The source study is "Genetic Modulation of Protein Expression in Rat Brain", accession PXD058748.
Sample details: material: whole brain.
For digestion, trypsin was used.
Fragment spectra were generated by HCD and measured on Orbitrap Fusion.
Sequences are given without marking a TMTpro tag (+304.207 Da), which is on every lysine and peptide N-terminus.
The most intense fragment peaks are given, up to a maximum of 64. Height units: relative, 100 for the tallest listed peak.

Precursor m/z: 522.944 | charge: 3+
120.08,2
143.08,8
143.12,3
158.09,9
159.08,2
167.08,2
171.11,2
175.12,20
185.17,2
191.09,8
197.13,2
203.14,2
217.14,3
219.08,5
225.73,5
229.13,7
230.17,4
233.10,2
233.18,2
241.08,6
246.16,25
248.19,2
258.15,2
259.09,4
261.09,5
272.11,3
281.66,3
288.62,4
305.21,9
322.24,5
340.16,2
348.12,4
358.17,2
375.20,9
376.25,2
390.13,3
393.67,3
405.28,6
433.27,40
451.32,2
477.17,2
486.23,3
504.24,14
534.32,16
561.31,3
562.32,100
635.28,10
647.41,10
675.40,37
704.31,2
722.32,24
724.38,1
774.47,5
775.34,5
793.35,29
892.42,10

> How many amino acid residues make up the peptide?
Peptide length = 11 residues.

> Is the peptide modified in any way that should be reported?
Negative.

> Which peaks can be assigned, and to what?
175.12 [y1]; 246.16 [y2]; 375.20 [y3]; 504.24 [y4]; 635.28 [y5]; 722.32 [y6]; 793.35 [y7]; 892.42 [y8]; 433.27 [b1]; 562.32 [b2]; 675.40 [b3]; 774.47 [b4]; 158.09 [y1-NH3]; 229.13 [y2-NH3]; 358.17 [y3-NH3]; 486.23 [y4-H2O]; 704.31 [y6-H2O]; 775.34 [y7-H2O]; 405.28 [a1]; 534.32 [a2]; 647.41 [a3]; 143.12 [internal VA-CO]; 159.08 [internal AS]; 171.11 [internal VA]; 191.09 [internal SM-CO]; 219.08 [internal SM]; 233.10 [internal ME-CO]; 241.08 [internal EE-H2O]; 258.15 [internal VAS]; 259.09 [internal EE]; 261.09 [internal ME]; 348.12 [internal SME]; 390.13 [internal MEE]; 477.17 [internal SMEE]; 305.21 [intact tag]

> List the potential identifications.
{"QELVASMEEAR": "confident"}